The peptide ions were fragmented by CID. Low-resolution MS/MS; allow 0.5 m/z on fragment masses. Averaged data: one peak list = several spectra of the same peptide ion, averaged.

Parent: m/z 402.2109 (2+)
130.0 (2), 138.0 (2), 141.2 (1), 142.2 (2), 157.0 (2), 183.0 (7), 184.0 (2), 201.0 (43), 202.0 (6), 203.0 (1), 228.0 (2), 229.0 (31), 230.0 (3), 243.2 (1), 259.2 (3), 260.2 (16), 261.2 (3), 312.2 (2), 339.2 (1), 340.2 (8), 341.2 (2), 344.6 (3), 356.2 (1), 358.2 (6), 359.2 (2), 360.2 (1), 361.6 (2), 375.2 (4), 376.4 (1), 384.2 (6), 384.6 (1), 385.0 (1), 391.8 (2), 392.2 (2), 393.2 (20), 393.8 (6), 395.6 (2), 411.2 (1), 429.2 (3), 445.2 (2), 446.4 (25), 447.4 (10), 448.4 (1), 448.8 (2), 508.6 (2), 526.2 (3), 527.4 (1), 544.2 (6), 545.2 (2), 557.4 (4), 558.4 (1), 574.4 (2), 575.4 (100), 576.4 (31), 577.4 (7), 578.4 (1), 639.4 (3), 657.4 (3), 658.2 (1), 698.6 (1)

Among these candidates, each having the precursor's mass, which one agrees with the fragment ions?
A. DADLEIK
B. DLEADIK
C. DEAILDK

Choice B (DLEADIK). Matched b and y ion counts: 4 for A, 10 for B and 4 for C.

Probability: 99%
Fragment annotation:
260.2,y2
375.2,y3
446.4,y4
575.4,y5
229.0,b2
544.2,b5
657.4,b6
340.2,b3-H2O
526.2,b5-H2O
639.4,b6-H2O
201.0,a2
393.2,precursor-H2O^2
447.4,y4 iso1
545.2,b5 iso1
576.4,y5 iso1